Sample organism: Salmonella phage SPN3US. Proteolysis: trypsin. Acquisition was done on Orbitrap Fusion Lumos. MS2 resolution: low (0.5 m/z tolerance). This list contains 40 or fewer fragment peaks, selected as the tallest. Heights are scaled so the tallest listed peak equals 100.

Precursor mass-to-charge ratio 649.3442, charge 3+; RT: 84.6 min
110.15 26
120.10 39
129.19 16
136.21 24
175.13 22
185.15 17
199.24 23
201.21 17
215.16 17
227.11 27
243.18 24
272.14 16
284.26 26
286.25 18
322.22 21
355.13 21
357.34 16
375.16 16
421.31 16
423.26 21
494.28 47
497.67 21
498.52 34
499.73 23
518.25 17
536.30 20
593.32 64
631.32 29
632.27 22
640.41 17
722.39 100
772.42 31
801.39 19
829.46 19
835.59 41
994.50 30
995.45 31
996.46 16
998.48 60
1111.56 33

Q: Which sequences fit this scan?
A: LAHVM[+15.9949]FGPEIIEVATFR
Assignment confidence: 99%

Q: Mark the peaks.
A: y1 = 175.13; y3 = 423.26; y4 = 494.28; y5 = 593.32; y6 = 722.39; y7 = 835.59; b2 = 185.15; b4 = 421.31; b7 = 772.42; b9 = 998.48; b10 = 1111.56; y2 or b3 = 322.22; imm H = 110.15; imm F = 120.10

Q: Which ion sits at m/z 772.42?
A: The peak at m/z 772.42 is assigned to b7, which represents the first 7 residues (LAHVMFG), charge 1+.

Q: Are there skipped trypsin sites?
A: It has none.

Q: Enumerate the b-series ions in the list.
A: b2, b4, b7, b9 and b10.